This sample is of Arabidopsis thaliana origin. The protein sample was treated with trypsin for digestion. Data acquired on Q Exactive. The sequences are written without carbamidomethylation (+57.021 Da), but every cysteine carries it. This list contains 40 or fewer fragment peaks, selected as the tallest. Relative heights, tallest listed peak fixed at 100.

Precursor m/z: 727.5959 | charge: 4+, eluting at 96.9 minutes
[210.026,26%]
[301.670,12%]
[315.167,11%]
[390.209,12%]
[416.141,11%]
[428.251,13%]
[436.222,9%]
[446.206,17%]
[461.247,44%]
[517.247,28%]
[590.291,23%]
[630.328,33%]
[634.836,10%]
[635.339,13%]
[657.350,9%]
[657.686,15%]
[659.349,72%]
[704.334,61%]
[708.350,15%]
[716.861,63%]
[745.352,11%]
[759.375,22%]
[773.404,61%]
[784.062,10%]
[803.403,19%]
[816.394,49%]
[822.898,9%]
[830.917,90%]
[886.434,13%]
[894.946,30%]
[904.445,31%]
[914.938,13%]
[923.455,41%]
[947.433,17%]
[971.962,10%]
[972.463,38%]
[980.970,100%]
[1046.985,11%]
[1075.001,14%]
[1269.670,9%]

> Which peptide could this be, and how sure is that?
AMKDAIEGMN[Deamidated]GQDLDGRSITVNEAQSR
How sure: 0.99

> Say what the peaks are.
y3 +QSR 390.209; y4 +A 461.247; y5 +E 590.291; y6 +N 704.334; y7 +V 803.403; y8 +T 904.445; y12^2 659.349; y13^2 +D 716.861; y14^2 +L 773.404; y15^2 +D 830.917; y16^2 +Q 894.946; y17^2 +G 923.455; y18^2 +N[Deamidated] 980.970; y20^2 +GM 1075.001; b4 446.206; b5 +A 517.247; b6 +I 630.328; b7 +E 759.375; b8 +G 816.394; b9 +M 947.433; y8-H2O 886.434; y13-NH3^2 708.350; y17-NH3^2 914.938; y18-H2O^2 971.962; y18-NH3^2 972.463; int. KDA 315.167; int. N[Deamidated]GQD 416.141; int. KDAI 428.251

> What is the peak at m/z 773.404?
The peak at m/z 773.404 is assigned to y14^2, which represents the last 14 residues (LDGRSITVNEAQSR), charge 2+.